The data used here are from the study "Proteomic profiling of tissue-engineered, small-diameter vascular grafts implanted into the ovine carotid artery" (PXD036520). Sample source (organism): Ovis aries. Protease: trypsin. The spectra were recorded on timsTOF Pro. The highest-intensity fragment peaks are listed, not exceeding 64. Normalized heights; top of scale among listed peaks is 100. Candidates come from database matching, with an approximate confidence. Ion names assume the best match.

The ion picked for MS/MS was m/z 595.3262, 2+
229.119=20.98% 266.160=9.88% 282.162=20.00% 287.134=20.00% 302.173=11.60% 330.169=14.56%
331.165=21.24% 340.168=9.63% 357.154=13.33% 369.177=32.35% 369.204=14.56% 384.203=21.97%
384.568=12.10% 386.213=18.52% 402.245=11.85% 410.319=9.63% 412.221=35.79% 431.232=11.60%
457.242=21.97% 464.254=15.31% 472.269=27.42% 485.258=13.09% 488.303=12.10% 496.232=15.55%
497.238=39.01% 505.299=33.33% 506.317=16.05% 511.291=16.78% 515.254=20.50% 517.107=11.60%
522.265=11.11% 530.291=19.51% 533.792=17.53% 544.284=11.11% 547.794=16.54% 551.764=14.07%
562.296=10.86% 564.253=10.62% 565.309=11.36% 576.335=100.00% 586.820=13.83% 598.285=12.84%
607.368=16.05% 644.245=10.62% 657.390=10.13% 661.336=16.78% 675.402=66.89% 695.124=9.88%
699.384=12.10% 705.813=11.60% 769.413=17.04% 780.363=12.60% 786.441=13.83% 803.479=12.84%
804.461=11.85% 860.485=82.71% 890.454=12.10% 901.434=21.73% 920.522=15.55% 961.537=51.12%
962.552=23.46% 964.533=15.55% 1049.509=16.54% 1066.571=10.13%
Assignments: y5 at 505.299, y6 at 576.335, y7 at 675.402, y9 at 860.485, y10 at 961.537, b2 at 229.119, b3 at 330.169, b5 at 515.254, y7-H2O at 657.390, y8-NH3 at 786.441, y10-H2O++ at 472.269, b4-H2O at 369.177, b5-H2O at 497.238, a3 at 302.173, precursor-NH3++ at 586.820, int TGQ at 287.134, int ATSA at 331.165
Potential peptides:
1) DLTGQVATSAVK (probable)
Mods: none
Molecular formula: C50H88N14O19
Monoisotopic mass: 1188.6350 Da
Share of listed intensity explained: 46%
Bond coverage: 5 of 11
Precursor neutral mass: 1188.638 Da
Residues the ladder does not order: D1-L2, G4-Q5, T8-K12